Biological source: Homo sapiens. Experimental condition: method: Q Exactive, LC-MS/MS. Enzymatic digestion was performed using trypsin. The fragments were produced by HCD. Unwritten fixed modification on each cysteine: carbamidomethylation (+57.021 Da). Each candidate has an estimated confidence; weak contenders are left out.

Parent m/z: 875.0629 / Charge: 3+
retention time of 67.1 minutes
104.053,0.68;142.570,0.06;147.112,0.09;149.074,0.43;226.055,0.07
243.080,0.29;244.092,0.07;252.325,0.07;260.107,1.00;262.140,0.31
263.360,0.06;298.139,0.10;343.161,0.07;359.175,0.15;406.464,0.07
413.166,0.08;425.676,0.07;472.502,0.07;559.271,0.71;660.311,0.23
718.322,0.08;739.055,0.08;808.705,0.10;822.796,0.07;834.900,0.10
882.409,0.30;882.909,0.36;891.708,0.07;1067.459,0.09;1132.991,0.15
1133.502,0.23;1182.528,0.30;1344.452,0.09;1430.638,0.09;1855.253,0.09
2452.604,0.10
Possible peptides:
1. MQVDQEEPHVEEQQQQTPAEN[Deamidated]K (90%)
Mods: deamidation on N21
Elemental formula: C107H167N31O44S
Intensity explained: 74%
Bonds covered: 8 of 21
Source protein: Heat shock 70 kDa protein 4 (HSPA4, P34932)
Position in protein: 522-543
Protein's organism: Homo sapiens
Labelled peaks: 104.053: immonium M, 147.112: y1, 243.080: b2-NH3, 244.092: int DQ, 260.107: b2, 262.140: y2, 298.139: int PAE, 343.161: int QVD, 359.175: b3, 413.166: int PAEN[Deamidated], 559.271: y5, 660.311: y6, 882.409: y15(2+), 882.909: y15(2+)+i, 1132.991: y19(2+), 1133.502: y19(2+)+i, 1182.528: y20(2+), 1430.638: y12